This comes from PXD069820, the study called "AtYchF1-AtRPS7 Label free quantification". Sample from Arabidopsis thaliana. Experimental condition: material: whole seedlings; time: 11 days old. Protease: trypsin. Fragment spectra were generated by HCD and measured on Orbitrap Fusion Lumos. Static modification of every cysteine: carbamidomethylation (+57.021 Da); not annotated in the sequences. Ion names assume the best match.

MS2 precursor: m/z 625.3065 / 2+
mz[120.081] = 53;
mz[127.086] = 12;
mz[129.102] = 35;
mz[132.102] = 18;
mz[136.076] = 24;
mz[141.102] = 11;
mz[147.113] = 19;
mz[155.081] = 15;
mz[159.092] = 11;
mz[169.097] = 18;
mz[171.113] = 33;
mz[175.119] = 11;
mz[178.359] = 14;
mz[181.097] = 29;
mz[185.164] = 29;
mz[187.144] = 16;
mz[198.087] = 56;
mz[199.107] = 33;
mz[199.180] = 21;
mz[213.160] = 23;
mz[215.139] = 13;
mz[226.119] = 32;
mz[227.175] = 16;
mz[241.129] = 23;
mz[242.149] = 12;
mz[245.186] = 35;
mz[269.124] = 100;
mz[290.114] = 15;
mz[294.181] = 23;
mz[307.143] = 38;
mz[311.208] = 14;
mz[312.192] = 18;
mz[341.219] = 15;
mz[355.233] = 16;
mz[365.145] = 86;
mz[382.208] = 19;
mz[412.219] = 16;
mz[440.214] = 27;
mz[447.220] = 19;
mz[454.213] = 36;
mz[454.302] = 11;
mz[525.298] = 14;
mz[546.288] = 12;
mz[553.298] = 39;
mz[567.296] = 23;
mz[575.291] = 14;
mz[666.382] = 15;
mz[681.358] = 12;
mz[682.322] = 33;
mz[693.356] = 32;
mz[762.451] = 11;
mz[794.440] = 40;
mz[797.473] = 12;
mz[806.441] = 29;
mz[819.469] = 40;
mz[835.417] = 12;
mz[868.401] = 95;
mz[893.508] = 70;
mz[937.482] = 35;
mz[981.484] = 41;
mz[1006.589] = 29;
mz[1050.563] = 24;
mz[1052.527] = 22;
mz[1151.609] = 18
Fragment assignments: 147.11 -> y1, 307.14 -> y2, 454.21 -> y3, 567.30 -> y4, 682.32 -> y5, 868.40 -> y6, 981.48 -> y7, 1052.53 -> y8, 575.29 -> y9++, 198.09 -> b2, 269.12 -> b3, 382.21 -> b4, 129.10 -> y1-H2O, 290.11 -> y2-NH3, 241.13 -> a3, 120.08 -> imm. F, 159.09 -> imm. W
Ranked matches:
* [Carbamyl]-GPALWDIFCK (very likely)
Chemical formula: C58H84N14O15S
Calculated mass: 1248.5961 Da
Precursor error: +1.9 ppm
Explained intensity: 36%
Cleavages seen: 9 of 9
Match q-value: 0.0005
Precursor neutral mass: 1248.598 Da
Order taken from the database: none